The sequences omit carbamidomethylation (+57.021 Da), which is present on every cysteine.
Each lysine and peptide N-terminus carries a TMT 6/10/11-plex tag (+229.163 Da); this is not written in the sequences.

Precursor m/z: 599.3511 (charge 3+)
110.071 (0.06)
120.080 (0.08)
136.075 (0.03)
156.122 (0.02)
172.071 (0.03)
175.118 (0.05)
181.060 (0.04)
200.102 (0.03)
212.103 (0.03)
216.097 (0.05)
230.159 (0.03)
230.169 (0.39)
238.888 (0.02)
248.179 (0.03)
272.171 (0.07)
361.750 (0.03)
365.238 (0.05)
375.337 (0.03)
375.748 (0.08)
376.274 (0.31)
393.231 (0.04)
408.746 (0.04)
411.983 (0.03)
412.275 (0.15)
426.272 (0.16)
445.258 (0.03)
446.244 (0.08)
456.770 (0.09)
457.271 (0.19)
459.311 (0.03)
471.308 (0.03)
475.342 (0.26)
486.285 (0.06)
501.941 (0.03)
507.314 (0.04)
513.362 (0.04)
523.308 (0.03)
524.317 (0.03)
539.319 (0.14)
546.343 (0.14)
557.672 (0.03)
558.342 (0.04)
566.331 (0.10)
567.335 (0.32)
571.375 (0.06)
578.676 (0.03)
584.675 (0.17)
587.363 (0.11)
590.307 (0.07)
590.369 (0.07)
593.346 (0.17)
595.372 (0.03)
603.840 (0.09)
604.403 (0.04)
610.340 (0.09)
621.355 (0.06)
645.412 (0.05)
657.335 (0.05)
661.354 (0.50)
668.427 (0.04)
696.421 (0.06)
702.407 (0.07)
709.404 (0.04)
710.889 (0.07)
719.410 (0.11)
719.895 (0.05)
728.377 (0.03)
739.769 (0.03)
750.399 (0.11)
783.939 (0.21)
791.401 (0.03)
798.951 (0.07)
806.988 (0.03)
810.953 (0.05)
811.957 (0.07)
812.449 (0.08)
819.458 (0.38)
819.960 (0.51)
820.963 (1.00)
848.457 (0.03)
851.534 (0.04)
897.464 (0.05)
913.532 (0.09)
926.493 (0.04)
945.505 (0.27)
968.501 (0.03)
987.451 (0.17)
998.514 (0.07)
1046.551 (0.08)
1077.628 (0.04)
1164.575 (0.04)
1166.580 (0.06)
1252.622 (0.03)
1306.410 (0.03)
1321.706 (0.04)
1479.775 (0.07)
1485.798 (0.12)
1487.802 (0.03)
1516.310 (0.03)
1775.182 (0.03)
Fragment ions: 136.075: imm(Y), 230.169: cleaved tag, 365.238: a1, 375.748: b2++, 376.274: y1, 393.231: b1, 426.272: b3++, 475.342: y2, 539.319: b5++, 590.369: y3, 593.346: precursor-H2O+++, 603.840: b6++, 661.354: b7++, 702.407: y8++, 710.889: b8++, 719.410: y4, 848.457: y5, 851.534: b3, 945.505: y6, 1046.551: y7, 1077.628: b5, 1321.706: b7
First choice: YKTPEEDVK
ID confidence: confident, 99%
Chemical formula: C73[13C]12H137N14[15N]3O24
Calculated monoisotopic mass: 1795.0336 Da
Error: -1.2 ppm
Share of listed intensity explained: 32%
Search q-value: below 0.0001
Order taken from the database: none

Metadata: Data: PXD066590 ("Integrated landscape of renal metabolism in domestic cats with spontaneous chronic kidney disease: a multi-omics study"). In terms of species, the sample is from Felis catus. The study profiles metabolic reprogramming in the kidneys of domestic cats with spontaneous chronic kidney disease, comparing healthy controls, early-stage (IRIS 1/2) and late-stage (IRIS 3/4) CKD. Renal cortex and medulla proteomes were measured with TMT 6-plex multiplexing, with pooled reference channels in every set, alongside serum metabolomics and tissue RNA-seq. Conditions of this sample: material: kidney cortex. The digesting enzyme was trypsin. Mass spectrometer: Orbitrap Fusion Lumos.